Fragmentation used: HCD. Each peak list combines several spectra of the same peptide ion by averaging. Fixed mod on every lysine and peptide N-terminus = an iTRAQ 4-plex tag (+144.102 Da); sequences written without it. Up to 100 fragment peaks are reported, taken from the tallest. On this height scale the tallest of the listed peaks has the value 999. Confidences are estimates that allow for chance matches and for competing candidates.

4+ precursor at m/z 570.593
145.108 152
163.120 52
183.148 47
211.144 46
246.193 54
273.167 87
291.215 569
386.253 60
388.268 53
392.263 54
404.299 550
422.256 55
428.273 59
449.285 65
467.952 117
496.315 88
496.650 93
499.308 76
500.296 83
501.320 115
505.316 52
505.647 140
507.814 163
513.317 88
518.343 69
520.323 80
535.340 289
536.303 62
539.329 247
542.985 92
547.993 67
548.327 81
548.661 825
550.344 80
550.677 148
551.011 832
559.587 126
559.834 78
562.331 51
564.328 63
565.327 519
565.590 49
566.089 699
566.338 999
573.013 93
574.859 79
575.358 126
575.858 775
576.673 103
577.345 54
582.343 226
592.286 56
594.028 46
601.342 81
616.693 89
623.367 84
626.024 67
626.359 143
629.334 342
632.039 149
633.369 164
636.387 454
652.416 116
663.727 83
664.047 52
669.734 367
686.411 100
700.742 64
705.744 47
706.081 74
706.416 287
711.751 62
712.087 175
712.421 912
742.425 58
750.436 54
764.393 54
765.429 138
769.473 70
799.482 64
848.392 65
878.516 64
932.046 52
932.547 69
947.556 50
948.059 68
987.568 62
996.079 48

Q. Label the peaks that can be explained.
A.
y(1): 291.215
y(2): 404.299
y(3): 535.340
y(4): 636.387
y(5): 765.429
y(6): 878.516
y(7)++: 575.858
y(8)++: 633.369
y(9)++: 769.473
y(9)+++: 513.317
y(10)+++: 551.011
y(11)+++: 594.028
y(12)++: 947.556
y(12)+++: 632.039
y(13)+++: 669.734
b(1): 273.167
b(2): 386.253
b(3): 500.296
b(4): 629.334
b(5): 742.425
b(6)++: 507.814
b(7)++: 565.327
b(8)+++: 467.952
b(9)+++: 505.647
b(10)+++: 548.661
b(11)+++: 582.343
b(12)+++: 626.024
a(4): 601.342
precursor-H2O++++: 566.089
precursor-NH3++++: 566.338
int LKD: 501.320
intact tag: 145.108
b(12)+++ isotope: 626.359
y(12)++ isotope: 948.059

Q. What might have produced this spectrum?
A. {"QINELKDKLETMLK": "99%"}

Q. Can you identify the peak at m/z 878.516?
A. The signal at m/z 878.516 corresponds to y(6), namely the last 6 residues (LETMLK), charge 1+.

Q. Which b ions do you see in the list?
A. b1, b2, b3, b4, b5, b6, b7, b8, b9, b10, b11 and b12.

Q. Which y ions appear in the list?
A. y1, y2, y3, y4, y5, y6, y7, y8, y9, y10, y11, y12 and y13.